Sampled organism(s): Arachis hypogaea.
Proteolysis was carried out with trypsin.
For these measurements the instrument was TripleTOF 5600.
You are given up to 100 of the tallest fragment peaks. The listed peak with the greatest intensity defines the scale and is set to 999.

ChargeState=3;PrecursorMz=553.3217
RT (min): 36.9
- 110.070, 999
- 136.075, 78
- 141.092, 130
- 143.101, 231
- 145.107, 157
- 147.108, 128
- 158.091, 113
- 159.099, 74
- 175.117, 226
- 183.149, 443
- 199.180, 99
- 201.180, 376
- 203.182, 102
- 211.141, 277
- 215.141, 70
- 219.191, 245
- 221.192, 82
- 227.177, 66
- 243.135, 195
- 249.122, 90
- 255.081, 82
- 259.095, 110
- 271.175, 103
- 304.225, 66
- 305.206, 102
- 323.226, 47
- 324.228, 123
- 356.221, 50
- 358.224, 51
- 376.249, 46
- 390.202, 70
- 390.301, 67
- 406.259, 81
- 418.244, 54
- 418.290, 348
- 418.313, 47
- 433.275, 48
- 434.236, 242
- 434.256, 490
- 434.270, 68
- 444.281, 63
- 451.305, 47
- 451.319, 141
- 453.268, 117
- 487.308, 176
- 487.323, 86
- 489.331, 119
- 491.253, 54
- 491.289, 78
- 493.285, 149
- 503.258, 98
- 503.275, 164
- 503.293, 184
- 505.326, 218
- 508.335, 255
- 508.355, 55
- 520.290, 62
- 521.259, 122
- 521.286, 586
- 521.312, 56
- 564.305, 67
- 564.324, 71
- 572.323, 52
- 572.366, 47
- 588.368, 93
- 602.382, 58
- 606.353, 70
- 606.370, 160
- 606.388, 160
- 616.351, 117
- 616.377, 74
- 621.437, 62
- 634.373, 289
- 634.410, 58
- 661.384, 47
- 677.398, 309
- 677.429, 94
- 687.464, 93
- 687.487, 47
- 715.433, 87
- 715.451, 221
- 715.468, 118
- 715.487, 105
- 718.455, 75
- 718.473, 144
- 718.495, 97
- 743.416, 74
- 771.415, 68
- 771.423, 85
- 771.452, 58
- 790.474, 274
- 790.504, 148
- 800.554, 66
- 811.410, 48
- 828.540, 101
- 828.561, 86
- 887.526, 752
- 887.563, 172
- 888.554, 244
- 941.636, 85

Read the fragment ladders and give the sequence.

The uncharged mass of the precursor at m/z 553.3217 (3+) is 1656.943 Da.

The y series is read from the C-terminus and starts from water plus a proton (19.018):
y1 175.117: +156.099 = R
y(n) 564.305: +389.188 = a gap of unknown composition
y(n) 677.398: +113.093 = L/I
y(n) 790.474: +113.076 = L/I
y(n) 887.526: +97.052 = P
Spacing between the final y ion and MH+: 770.42 = a gap of unknown composition

b series, reading in from the N-terminus, initial value a proton (1.007):
b1 434.256: +433.249 = E with the terminal +304.21
b2 521.286: +87.030 = S
b3 634.373: +113.087 = L/I
b4 771.423: +137.050 = H

The steps fix [+304.2054]-ESLHPLL<389.188>R, where a mass stands for residues that they leave open. I and L are not distinguished.

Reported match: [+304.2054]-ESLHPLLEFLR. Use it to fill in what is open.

The gap of 389.188 is EFL, calculated 389.195.
Calculated mass 1656.951 Da; observed 1656.943 Da.

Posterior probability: 0.99
Fragment annotation: 110.070 is immonium H; 158.091 is y(1)-NH3; 175.117 is y(1); 271.175 is y(2)-NH3; 324.228 is int(PLL); 390.202 is int(LEF); 406.259 is a(1); 418.244 is y(3)-NH3; 434.256 is b(1); 453.268 is int(PLLE); 491.289 is b(6) 2+; 493.285 is a(2); 503.275 is b(2)-H2O; 521.286 is b(2); 564.305 is y(4); 606.370 is a(3); 616.351 is b(3)-H2O; 634.373 is b(3); 677.398 is y(5); 771.423 is b(4); 790.474 is y(6); 887.526 is y(7)